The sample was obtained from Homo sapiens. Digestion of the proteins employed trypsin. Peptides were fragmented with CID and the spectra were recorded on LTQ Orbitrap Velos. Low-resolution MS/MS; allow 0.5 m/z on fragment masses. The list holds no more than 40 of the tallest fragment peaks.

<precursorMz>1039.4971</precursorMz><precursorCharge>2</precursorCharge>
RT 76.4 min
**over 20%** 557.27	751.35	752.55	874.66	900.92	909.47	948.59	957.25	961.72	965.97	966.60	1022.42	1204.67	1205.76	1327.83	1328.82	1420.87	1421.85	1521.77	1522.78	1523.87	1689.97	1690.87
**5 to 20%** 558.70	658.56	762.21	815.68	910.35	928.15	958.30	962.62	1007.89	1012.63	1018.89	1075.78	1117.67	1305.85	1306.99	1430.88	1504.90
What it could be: {"FRFDGQPINETDTPAQLE": "99%"}
PTMs: none; Molecular formula: C91H136N24O32; Mass error: +2.1 ppm; Order not shown by the fragments: F1-Q6, P7-I8, P14-A15, Q16-E18
Explained peaks:
y5 557.27
y6 +T 658.56
y8 +TD 874.66
y10 +NE 1117.67
y12 +PI 1327.83
b6 751.35
b8 +PI 961.72
b9 +N 1075.78
b10 +E 1204.67
b11 +T 1305.85
b12 +D 1420.87
b13 +T 1521.77
b15 +PA 1689.97
b13-NH3 1504.90
y17^2 or b17^2 965.97
b6+i 752.55
b8+i 962.62
b10+i 1205.76
b11+i 1306.99
y12+i 1328.82
b12+i 1421.85
b13+i 1522.78